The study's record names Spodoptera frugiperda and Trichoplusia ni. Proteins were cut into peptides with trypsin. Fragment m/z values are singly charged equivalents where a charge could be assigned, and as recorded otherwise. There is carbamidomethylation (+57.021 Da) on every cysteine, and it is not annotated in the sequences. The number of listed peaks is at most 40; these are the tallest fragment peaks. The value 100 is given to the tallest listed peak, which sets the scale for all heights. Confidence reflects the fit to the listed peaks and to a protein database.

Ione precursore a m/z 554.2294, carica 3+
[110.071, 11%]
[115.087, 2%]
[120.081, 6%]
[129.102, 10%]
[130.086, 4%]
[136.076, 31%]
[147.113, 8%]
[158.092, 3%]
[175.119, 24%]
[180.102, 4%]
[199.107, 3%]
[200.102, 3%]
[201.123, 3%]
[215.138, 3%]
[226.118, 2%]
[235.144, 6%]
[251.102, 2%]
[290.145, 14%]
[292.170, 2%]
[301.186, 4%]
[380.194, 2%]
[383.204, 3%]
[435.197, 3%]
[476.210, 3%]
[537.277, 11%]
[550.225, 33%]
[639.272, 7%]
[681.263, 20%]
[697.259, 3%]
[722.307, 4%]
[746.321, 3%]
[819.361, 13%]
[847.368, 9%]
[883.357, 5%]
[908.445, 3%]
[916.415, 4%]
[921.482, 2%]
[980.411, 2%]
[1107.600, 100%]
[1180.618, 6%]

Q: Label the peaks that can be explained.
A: 175.12 is y1 +R, 290.15 is y2 +D, 476.21 is y4 +AD, 639.27 is y5 +Y, 883.36 is y7 +PM[Oxidation], 980.41 is y8 +P, 435.20 is b3 +RYD, 550.23 is b4 +D, 681.26 is b5 +M, 158.09 is y1-NH3, 722.31 is y6-CH4SO, 819.36 is y7-CH4SO, 916.42 is y8-CH4SO, 136.08 is imm. Y

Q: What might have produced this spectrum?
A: RYDDMPPM[Oxidation]YADDR
ID confidence: 0.99

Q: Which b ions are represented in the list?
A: b3, b4 and b5.